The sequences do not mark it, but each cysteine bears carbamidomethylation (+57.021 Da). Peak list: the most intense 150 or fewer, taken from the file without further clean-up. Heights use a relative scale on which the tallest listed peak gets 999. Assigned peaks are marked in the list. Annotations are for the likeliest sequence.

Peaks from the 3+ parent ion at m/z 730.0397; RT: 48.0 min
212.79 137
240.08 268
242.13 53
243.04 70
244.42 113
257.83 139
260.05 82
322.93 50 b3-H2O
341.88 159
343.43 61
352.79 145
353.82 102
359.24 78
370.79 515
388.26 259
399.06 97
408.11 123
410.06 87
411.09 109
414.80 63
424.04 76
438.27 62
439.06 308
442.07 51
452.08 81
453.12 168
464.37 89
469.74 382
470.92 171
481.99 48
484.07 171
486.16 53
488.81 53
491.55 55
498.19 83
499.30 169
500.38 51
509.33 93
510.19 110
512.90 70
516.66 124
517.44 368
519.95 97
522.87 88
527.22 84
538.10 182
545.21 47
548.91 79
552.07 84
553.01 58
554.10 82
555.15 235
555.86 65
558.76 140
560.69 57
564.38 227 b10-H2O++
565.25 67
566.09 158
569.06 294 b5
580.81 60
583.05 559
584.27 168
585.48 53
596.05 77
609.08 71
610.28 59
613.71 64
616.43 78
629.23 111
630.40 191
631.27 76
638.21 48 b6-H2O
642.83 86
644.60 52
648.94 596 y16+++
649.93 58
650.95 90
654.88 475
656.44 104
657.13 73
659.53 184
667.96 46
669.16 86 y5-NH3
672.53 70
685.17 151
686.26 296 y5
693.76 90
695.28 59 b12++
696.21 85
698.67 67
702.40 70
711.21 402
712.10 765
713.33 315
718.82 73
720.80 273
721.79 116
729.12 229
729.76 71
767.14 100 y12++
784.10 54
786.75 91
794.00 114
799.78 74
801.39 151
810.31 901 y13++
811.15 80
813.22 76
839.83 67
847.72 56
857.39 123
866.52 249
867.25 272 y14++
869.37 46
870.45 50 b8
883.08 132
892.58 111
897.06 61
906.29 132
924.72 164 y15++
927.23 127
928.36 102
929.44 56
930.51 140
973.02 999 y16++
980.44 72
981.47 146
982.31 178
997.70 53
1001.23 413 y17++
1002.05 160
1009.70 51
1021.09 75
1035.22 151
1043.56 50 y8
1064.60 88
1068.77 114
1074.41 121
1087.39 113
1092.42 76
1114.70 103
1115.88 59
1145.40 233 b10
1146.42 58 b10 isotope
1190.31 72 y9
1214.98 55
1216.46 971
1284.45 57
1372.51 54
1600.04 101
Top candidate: WGPDLSTLKFDEITYFQK - secure
Matched intensity: 22%; Species: Trichococcus patagoniensis; Stretches of unproven order: T7-L8, D11-E12, T14-K18

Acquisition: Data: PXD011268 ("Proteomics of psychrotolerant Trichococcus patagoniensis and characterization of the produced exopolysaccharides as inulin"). Taxon: Trichococcus patagoniensis. The sample: strain: DSM 18806T; material: cells; treatment: growth at 0 °C; extract: French press lysate, in-gel tryptic digest; fraction: gel slice b. The peptides come from proteins digested with trypsin. The spectra come from LTQ Orbitrap, and fragmentation was by CID. The fragment scans are low resolution (about ±0.5 m/z).